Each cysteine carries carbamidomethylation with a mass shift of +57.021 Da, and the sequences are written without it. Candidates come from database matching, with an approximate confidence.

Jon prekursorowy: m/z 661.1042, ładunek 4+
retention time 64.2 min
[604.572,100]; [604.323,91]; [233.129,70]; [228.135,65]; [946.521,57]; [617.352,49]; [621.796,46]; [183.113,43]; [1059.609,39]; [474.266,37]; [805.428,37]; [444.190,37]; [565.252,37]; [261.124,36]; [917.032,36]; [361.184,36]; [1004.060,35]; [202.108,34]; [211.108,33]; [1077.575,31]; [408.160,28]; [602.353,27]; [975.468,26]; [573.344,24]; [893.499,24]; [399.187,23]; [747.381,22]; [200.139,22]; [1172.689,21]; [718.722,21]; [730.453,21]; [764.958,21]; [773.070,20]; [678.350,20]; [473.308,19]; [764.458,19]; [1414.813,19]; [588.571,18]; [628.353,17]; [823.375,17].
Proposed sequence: INPYM[+15.9949]SSPAHIELILSEKEVQVK (0.99)
Mods: oxidation on M5
Theoretical neutral mass: 2640.3833 Da
Bond coverage: 13 of 22
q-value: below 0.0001
Precursor neutral mass: 2640.388 Da
Stretches of unproven order: I1-N2, P8-H10, E12-L13, S16-E17, V20-K23
Annotation: 473.31 (y4), 602.35 (y5), 730.45 (y6), 946.52 (y8), 1059.61 (y9), 1172.69 (y10), 1414.81 (y12), 764.46 (y13^2), 917.03 (y16^2), 1004.06 (y18^2), 1077.58 (y19^2), 718.72 (y19^3), 773.07 (y20^3), 805.43 (y21^3), 604.32 (y21^4), 228.14 (b2), 211.11 (b2-NH3), 200.14 (a2), 408.16 (internal PYM[+15.9949]), 604.57 (y21^4 isotope), 764.96 (y13^2 isotope)

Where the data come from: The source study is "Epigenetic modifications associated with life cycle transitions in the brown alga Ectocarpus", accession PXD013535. Sampled organism(s): Ectocarpus siliculosus. Recorded for this sample: strain: Ec32; material: histones from isolated nuclei; extract: acid-extracted histones, SDS-PAGE gel band, protease digest. For digestion, trypsin was used. Precursors were fragmented using HCD; instrument: Q Exactive HF-X.